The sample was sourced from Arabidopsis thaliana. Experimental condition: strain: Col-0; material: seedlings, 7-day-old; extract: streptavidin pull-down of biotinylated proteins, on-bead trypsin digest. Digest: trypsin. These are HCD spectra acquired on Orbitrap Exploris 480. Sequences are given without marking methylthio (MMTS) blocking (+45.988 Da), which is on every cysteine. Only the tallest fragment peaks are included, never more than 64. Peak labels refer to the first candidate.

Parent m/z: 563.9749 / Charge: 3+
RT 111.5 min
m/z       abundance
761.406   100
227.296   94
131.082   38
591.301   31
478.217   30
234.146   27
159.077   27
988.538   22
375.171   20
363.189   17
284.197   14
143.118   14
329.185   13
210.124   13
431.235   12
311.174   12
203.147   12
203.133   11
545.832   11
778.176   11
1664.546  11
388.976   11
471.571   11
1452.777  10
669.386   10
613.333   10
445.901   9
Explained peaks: 234.15 y2; 363.19 y3; 478.22 y4; 591.30 y5; 761.41 y7; 988.54 y9; 159.08 b2; 329.19 b4; 311.17 b4-H2O; 131.08 a2; 284.20 int(IGI); 375.17 int(LM[Oxidation]N); 431.24 int(GILM[Oxidation])
Peptide: SAIGILM[Oxidation]NLGLIDESK (confidence 0.99)
Elemental formula: C73H128N18O25S; Theoretical neutral mass: 1688.9019 Da; Precursor mass error: +0.6 ppm; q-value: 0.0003; Observed mass: 1688.903 Da; Stretches of unproven order: S1-A2, I3-G4, I5-M7, N8-L9, G10-L11, S15-K16